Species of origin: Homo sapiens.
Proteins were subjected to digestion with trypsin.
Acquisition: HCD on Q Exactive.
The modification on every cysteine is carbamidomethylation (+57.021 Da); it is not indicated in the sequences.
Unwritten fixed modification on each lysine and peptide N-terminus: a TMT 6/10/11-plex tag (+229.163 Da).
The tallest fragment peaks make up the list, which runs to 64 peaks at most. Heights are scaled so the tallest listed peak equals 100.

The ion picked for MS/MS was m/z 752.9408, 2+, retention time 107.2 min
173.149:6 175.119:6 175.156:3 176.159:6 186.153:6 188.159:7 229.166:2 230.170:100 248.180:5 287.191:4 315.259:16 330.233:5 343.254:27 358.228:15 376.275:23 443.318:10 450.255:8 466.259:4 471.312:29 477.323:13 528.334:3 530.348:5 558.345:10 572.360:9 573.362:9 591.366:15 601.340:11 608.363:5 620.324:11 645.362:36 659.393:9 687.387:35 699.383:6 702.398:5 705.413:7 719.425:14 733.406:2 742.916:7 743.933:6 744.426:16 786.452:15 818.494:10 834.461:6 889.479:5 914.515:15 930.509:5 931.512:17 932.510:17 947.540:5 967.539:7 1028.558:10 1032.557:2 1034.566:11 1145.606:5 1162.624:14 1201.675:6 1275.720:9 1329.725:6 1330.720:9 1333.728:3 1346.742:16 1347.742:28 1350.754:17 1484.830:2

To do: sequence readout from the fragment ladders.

With m/z 752.9408 and charge 2+, the precursor has a neutral mass of 1503.867 Da.

Series: y; read from: C-terminus; start: water plus a proton (19.018):
y1 376.275: +357.257 = K(+229.16)
y2 477.323: +101.048 = T
y3 591.366: +114.043 = N
y4 719.425: +128.059 = Q
y5 818.494: +99.069 = V
y6 947.540: +129.046 = E
y7 1034.566: +87.026 = S
y8 1162.624: +128.058 = Q
MH+ - last y ion: 342.25 = L/I with the terminal +229.16

The b-ion series, read from the N-terminus, with a start of 1.007 (one proton):
b1 343.254: +342.247 = L/I with the terminal +229.16
b2 471.312: +128.058 = Q
b3 558.345: +87.033 = S
b4 687.387: +129.042 = E
b5 786.452: +99.065 = V
b6 914.515: +128.063 = Q
b7 1028.558: +114.043 = N
From the last b ion to the whole peptide (MH+, less water): 458.31 = maybe K(+229.16) + T; order not shown

The peptide comes out as LQSEVQNTK, calculated mass 1503.866 Da. The masses do not tell L from I, so that choice is not read from the ladders.

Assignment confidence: 99%
Assignments: 230.170 (intact tag), 315.259 (a_1), 343.254 (b_1), 376.275 (y_1), 443.318 (a_2), 471.312 (b_2), 477.323 (y_2), 530.348 (a_3), 558.345 (b_3), 591.366 (y_3), 659.393 (a_4), 687.387 (b_4), 702.398 (y_4-NH3), 719.425 (y_4), 743.933 (parent-H2O++), 744.426 (parent-NH3++), 786.452 (b_5), 818.494 (y_5), 914.515 (b_6), 930.509 (y_6-NH3), 947.540 (y_6), 1028.558 (b_7), 1034.566 (y_7), 1145.606 (y_8-NH3), 1162.624 (y_8)